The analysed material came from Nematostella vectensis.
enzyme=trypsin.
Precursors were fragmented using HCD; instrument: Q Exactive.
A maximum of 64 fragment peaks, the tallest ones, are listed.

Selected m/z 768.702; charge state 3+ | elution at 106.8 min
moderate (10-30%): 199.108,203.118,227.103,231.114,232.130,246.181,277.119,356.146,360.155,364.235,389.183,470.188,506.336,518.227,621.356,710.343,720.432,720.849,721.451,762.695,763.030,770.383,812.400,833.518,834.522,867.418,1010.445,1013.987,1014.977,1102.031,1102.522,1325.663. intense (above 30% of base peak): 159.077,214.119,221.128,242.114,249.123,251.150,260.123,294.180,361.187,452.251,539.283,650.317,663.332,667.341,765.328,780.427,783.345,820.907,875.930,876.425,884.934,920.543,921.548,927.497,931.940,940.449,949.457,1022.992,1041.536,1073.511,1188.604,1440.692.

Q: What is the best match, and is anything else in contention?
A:
- TGTFEQTVDHFNFIQSGTFK: 0.99

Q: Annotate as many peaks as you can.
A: 294.180 y2 | 452.251 y4 | 539.283 y5 | 667.341 y6 | 780.427 y7 | 927.497 y8 | 1041.536 y9 | 1188.604 y10 | 1325.663 y11 | 663.332 y11++ | 1440.692 y12 | 720.849 y12++ | 770.383 y13++ | 820.907 y14++ | 884.934 y15++ | 949.457 y16++ | 1022.992 y17++ | 1073.511 y18++ | 1102.031 y19++ | 159.077 b2 | 260.123 b3 | 650.317 y6-NH3 | 812.400 y14-NH3++ | 875.930 y15-H2O++ | 876.425 y15-NH3++ | 940.449 y16-H2O++ | 1013.987 y17-H2O++ | 242.114 b3-H2O | 389.183 b4-H2O | 518.227 b5-H2O | 232.130 a3 | 762.695 precursor-H2O+++ | 763.030 precursor-NH3+++ | 221.128 int TF-CO | 231.114 int TF-H2O | 249.123 int TF | 277.119 int FE

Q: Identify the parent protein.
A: Dipeptidyl peptidase 2 (NEMVEDRAFT_v1g84126, A7RK54), residues 5 to 24 (shared; other genes: 1).

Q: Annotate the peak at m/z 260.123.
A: m/z 260.123 is due to b3, that is, the first 3 residues (TGT), charge 1+.

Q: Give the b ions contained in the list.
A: b2 and b3.

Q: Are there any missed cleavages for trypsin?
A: None.